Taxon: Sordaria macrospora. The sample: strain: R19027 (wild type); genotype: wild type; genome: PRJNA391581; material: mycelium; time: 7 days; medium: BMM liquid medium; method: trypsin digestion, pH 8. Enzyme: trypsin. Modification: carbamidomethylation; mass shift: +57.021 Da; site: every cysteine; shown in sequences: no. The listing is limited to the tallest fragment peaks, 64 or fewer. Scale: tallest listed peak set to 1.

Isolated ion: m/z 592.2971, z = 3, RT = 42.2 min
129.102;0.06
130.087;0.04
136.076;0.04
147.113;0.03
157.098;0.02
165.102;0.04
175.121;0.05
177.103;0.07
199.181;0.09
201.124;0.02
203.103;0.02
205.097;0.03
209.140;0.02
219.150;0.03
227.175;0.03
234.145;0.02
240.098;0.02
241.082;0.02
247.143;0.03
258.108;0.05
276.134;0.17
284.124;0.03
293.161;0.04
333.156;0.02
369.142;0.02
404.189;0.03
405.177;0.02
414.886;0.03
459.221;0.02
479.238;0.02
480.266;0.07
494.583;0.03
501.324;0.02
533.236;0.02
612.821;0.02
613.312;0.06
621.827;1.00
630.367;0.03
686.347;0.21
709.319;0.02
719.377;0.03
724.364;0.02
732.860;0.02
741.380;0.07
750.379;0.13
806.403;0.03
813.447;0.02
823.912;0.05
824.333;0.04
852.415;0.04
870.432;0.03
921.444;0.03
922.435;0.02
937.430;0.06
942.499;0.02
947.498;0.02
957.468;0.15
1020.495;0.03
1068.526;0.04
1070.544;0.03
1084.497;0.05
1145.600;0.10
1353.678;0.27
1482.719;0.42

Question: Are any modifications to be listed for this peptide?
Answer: Modifications to report: none.

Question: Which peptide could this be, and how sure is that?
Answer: AGFQEPGESIEEAVRR
Confidence: firm

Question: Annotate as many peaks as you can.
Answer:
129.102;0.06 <?>
130.087;0.04 <?>
136.076;0.04 <?>
147.113;0.03 <?>
157.098;0.02 <?>
165.102;0.04 <?>
175.121;0.05 <y1>
177.103;0.07 <internal GF-CO>
199.181;0.09 <?>
201.124;0.02 <internal SI>
203.103;0.02 <?>
205.097;0.03 <internal GF>
209.140;0.02 <?>
219.150;0.03 <?>
227.175;0.03 <?>
234.145;0.02 <?>
240.098;0.02 <internal QE-H2O>
241.082;0.02 <?>
247.143;0.03 <?>
258.108;0.05 <internal QE>
276.134;0.17 <b3>
284.124;0.03 <internal EPG>
293.161;0.04 <?>
333.156;0.02 <internal GFQ>
369.142;0.02 <?>
404.189;0.03 <b4>
405.177;0.02 <internal FQE>
414.886;0.03 <?>
459.221;0.02 <?>
479.238;0.02 <?>
480.266;0.07 <y8 2+>
494.583;0.03 <?>
501.324;0.02 <y4>
533.236;0.02 <b5>
612.821;0.02 <y11-H2O 2+>
613.312;0.06 <y11-NH3 2+>
621.827;1.00 <y11 2+>
630.367;0.03 <y5>
686.347;0.21 <y12 2+>
709.319;0.02 <?>
719.377;0.03 <?>
724.364;0.02 <?>
732.860;0.02 <?>
741.380;0.07 <y13-H2O 2+>
750.379;0.13 <y13 2+>
806.403;0.03 <?>
813.447;0.02 <?>
823.912;0.05 <y14 2+>
824.333;0.04 <?>
852.415;0.04 <y15 2+>
870.432;0.03 <?>
921.444;0.03 <?>
922.435;0.02 <?>
937.430;0.06 <?>
942.499;0.02 <y8-NH3>
947.498;0.02 <?>
957.468;0.15 <?>
1020.495;0.03 <?>
1068.526;0.04 <?>
1070.544;0.03 <?>
1084.497;0.05 <?>
1145.600;0.10 <y10>
1353.678;0.27 <y12-H2O>
1482.719;0.42 <y13-NH3>

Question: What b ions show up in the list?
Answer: b3, b4 and b5.

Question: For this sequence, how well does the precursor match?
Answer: The calculated m/z is 592.2955, so the error is +2.8 ppm.

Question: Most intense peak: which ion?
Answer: m/z 621.827 is labelled y11 2+, which refers to the last 11 residues (PGESIEEAVRR), charge 2+.